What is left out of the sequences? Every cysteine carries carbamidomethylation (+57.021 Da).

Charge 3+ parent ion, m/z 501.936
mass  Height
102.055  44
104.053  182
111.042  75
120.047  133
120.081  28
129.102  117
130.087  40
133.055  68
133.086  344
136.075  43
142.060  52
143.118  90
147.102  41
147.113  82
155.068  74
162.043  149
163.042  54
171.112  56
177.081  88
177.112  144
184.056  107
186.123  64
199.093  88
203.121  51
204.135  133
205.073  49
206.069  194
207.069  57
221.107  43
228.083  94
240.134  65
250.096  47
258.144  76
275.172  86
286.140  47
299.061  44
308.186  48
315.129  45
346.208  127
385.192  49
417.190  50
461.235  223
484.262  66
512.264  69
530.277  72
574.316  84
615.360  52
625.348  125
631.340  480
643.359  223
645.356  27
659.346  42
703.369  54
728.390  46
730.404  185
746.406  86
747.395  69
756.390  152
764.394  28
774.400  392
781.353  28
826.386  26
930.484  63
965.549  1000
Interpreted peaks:
147.11 → y1
204.14 → y2
275.17 → y3
346.21 → y4
461.24 → y5
574.32 → y6
631.34 → y7
730.40 → y8
417.19 → b3
530.28 → b4
643.36 → b5
774.40 → b6
930.48 → b8
129.10 → y1-H2O
130.09 → y1-NH3
186.12 → y2-H2O
258.14 → y3-NH3
512.26 → b4-H2O
625.35 → b5-H2O
756.39 → b6-H2O
102.06 → a1
615.36 → a5
746.41 → a6
143.12 → internal GL-CO
171.11 → internal GL
286.14 → internal GLD
315.13 → internal DAAG
104.05 → M immonium
Candidate: EMRILMVGLDAAGK, likely; or Q[+0.9840]MRILMVGLDAAGK, unlikely
Different peptides fit this precursor.

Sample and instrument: Taxon: Homo sapiens. Sample conditions: material: colorectal tissue, microdissected cells (FFPE); clinical group: adenoma. The protein sample was treated with trypsin for digestion. Fragmentation method: HCD.